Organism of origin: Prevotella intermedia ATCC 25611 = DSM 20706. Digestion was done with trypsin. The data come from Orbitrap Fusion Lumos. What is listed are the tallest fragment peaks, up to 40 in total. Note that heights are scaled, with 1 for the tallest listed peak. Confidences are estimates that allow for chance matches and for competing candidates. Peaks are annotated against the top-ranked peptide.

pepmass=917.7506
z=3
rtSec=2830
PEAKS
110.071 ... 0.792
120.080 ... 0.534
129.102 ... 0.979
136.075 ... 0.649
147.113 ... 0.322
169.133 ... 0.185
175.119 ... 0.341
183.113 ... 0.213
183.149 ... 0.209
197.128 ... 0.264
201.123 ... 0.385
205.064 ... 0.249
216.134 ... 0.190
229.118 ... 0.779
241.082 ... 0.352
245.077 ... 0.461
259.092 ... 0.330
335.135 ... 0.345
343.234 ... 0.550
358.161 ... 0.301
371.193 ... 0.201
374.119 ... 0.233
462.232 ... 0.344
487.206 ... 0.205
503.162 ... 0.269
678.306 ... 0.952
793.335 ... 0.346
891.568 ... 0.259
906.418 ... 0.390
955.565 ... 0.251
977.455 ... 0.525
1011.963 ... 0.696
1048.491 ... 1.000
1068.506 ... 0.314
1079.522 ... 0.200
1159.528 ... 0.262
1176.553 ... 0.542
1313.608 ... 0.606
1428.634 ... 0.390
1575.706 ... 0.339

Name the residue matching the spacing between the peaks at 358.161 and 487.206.
The separation is 129.045, consistent with glutamate (E) at residue mass 129.043.

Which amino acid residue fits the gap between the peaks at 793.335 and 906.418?
Spacing 113.083 -> leucine or isoleucine (L/I), residue mass 113.084.

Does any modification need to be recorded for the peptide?
No reportable modification.

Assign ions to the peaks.
- 1048.491: y10
- 678.306: y6
- 110.071: immonium H
- 229.118: b2
- 1011.963: y18^2
- 136.075: immonium Y
- 1313.608: y12
- 1176.553: b10
- 120.080: immonium F
- 977.455: y9
- 245.077: internal-DE
- 1428.634: y13
- 906.418: y8
- 201.123: a2
- 241.082: internal-EE-H2O
- 793.335: y7
- 335.135: internal-GNY
- 462.232: y4
- 175.119: y1
- 1575.706: b13
- 259.092: internal-EE
- 1068.506: y19^2
- 358.161: b3
- 503.162: internal-DEEE
- 1159.528: b10-NH3
- 374.119: internal-DEE
- 487.206: b4
- 371.193: internal-AALD

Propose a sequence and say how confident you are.
1) LDEEELGNYLFDHQAALDSEGTER [99%]

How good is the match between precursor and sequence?
The theoretical value, m/z 917.7509, yields a relative error of -0.3 ppm.

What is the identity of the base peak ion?
The peak at m/z 1048.491 is assigned to y10, which represents the last 10 residues (AALDSEGTER), charge 1+.

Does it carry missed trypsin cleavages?
Missed sites: 0.